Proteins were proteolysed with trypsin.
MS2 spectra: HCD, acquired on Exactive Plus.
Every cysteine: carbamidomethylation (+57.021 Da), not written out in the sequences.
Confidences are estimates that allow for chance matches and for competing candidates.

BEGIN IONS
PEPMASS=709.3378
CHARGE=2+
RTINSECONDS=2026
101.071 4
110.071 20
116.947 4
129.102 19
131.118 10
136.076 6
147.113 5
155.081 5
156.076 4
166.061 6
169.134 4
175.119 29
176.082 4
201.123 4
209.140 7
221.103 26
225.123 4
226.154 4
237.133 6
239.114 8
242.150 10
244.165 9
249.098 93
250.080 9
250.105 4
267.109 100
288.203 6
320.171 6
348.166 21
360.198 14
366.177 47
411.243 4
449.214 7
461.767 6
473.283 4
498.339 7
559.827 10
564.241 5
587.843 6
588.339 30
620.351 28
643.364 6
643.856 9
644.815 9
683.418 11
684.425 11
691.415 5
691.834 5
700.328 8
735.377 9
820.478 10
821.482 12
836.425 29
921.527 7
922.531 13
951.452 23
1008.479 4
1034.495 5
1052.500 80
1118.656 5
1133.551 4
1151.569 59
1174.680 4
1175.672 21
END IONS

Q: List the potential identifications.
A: EHVTDTDFIGQR (confidence 0.99)

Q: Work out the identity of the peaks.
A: 101.071 -> imm. Q | 110.071 -> imm. H | 175.119 -> y1 | 201.123 -> internal VT | 209.140 -> internal HV-CO | 237.133 -> internal HV | 239.114 -> a2 | 249.098 -> b2-H2O | 267.109 -> b2 | 348.166 -> b3-H2O | 360.198 -> y3 | 366.177 -> b3 | 449.214 -> b4-H2O | 473.283 -> y4 | 564.241 -> b5-H2O | 620.351 -> y5 | 644.815 -> y11++ | 700.328 -> prec-H2O++ | 735.377 -> y6 | 836.425 -> y7 | 951.452 -> y8 | 1034.495 -> y9-H2O | 1052.500 -> y9 | 1133.551 -> y10-H2O | 1151.569 -> y10
Apparently also in the isolation window: LQGPVTHGQPLIR, charge 2, m/z 708.41; its peaks: 242.150 -> b2 | 288.203 -> y2 | 498.339 -> y4 | 683.418 -> y6 | 820.478 -> y7 | 921.527 -> y8